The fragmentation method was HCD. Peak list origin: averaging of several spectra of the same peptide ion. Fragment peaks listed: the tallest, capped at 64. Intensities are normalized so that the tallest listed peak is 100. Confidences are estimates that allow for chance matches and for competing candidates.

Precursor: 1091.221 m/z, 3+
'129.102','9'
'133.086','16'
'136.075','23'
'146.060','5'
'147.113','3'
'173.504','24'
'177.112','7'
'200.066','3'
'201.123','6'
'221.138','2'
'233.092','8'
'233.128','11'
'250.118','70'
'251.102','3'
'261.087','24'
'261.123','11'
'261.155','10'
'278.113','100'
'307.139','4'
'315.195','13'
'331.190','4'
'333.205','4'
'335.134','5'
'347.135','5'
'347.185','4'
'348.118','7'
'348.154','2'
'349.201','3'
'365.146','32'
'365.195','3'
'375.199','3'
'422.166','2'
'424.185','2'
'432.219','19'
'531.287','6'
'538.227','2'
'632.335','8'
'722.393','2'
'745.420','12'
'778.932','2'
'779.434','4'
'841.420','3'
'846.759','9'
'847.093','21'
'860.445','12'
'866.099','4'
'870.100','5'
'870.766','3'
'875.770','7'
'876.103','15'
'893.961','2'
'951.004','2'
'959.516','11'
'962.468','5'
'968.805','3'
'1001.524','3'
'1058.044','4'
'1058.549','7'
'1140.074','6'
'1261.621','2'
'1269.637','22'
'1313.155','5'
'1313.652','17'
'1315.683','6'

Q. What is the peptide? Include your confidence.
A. IQKNYSPYYNTIDDLKDQIVDLTVGNNK [near certain]

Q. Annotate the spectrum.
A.
ion	m/z
internal NYS	365.146
Y immonium	136.075
y_22(2+)	1269.637
y_4	432.219
y_8	860.445
y_7	745.420
y_9	959.516
y_2	261.155
y_1-H2O	129.102
y_6	632.335
y_19(2+) 13C	1058.549
b_3-NH3(2+)	177.112
y_12	1315.683
y_5	531.287
y_23(2+)	1313.155
internal NYS-H2O	347.135
y_19(2+)	1058.044
y_14(2+) 13C	779.434
y_1	147.113
y_3	375.199
internal YSP	348.154
internal PYY	424.185
y_16(2+)	893.961
y_14(2+)	778.932
y_13(2+)	722.393
internal PYYN	538.227

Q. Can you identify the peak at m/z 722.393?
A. m/z: 722.393 | Ion: y_13(2+) | Description: the last 13 residues (KDQIVDLTVGNNK), charge 2+